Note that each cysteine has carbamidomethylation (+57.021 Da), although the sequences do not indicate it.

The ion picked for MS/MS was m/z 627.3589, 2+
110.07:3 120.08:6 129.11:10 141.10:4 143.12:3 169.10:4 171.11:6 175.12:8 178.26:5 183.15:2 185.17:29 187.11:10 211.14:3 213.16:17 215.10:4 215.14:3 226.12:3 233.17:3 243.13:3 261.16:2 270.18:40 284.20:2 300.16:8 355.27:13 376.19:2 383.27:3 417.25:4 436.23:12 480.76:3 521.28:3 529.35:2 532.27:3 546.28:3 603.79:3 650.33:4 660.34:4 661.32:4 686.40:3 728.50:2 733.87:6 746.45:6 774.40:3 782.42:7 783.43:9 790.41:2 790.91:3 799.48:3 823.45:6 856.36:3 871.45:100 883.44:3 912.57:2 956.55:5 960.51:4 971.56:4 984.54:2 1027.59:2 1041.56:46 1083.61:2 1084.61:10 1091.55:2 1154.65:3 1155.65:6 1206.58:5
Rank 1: VIGLPLEDLER, 99%
Chemical formula: C56H96N14O18
Monoisotopic mass: 1252.7027 Da
Precursor error: +0.4 ppm
Explained intensity: 64%
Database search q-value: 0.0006
Protein: Probable transcriptional regulator protein (RHE_CH02395, Q2K7L1)
Protein positions: 265-275
Peak assignments:
110.07 3 ?
120.08 6 ?
129.11 10 ?
141.10 4 ?
143.12 3 internal IG-CO
169.10 4 ?
171.11 6 internal IG
175.12 8 y1
178.26 5 ?
183.15 2 internal LP-CO
185.17 29 a2
187.11 10 ?
211.14 3 internal LP
213.16 17 b2
215.10 4 ?
215.14 3 internal LE-CO
226.12 3 ?
233.17 3 ?
243.13 3 internal LE
261.16 2 ?
270.18 40 b3
284.20 2 internal IGL
300.16 8 ?
355.27 13 a4
376.19 2 ?
383.27 3 b4
417.25 4 y3
436.23 12 y7^2+
480.76 3 ?
521.28 3 y9^2+
529.35 2 ?
532.27 3 y4
546.28 3 ?
603.79 3 ?
650.33 4 ?
660.34 4 ?
661.32 4 y5
686.40 3 ?
728.50 2 ?
733.87 6 ?
746.45 6 ?
774.40 3 y6
782.42 7 ?
783.43 9 ?
790.41 2 ?
790.91 3 ?
799.48 3 ?
823.45 6 ?
856.36 3 ?
871.45 100 y7
883.44 3 ?
912.57 2 ?
956.55 5 ?
960.51 4 ?
971.56 4 ?
984.54 2 y8
1027.59 2 ?
1041.56 46 y9
1083.61 2 ?
1084.61 10 ?
1091.55 2 ?
1154.65 3 y10
1155.65 6 ?
1206.58 5 ?

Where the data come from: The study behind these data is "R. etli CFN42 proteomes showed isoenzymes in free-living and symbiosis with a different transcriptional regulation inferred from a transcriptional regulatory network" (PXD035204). Sample organism: Rhizobium etli CFN 42. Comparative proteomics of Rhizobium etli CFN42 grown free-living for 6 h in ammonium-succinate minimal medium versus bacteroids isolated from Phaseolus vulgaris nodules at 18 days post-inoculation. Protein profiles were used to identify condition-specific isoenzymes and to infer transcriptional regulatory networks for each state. Experimental condition: strain: CFN42; material: free-living cells; setting: free-living culture; time: 6 h growth; medium: minimal medium with ammonium chloride and succinate. The protein sample was treated with trypsin for digestion. Which instrument and fragmentation? LTQ and HCD.